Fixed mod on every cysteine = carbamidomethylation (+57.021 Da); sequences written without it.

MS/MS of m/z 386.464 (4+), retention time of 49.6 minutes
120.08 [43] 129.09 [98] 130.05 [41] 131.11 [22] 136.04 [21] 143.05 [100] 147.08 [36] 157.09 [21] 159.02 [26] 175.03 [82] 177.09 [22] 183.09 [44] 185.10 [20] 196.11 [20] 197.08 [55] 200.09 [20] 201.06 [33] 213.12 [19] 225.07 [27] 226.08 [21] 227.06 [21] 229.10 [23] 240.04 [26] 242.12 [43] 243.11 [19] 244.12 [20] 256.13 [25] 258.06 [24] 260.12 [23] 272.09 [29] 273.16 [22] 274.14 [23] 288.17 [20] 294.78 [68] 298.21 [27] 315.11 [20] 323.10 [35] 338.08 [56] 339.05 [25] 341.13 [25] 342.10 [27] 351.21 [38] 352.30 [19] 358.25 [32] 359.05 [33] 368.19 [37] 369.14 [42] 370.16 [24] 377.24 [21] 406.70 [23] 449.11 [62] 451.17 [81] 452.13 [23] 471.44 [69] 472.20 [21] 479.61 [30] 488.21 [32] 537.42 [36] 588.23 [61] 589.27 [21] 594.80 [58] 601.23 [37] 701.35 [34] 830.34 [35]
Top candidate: IQLDDKELHIYR, very strong, 99%
Matched intensity: 29%; Cleavages seen: 10 of 11; Protein: 10 kDa heat shock protein, mitochondrial (A0A913XWB1); Position in protein: 81-92; Species: Exaiptasia diaphana
Labelled peaks:
136.04 imm(Y)
175.03 y1
225.07 b2-NH3
242.12 b2
294.78 y4²⁺
338.08 y2
451.17 y3
479.61 y7²⁺
537.42 y8²⁺
588.23 y4
589.27 y4 M+1
594.80 y9²⁺
701.35 y5
830.34 y6

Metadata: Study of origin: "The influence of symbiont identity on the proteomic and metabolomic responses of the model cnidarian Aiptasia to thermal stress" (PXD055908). In terms of species, the sample is from Exaiptasia diaphana. The sample: material: host tissue fraction (symbionts removed). Peptides were produced with trypsin as the protease. Note that the data were acquired on Orbitrap Fusion Lumos with HCD fragmentation. Low-resolution MS/MS; allow 0.5 m/z on fragment masses.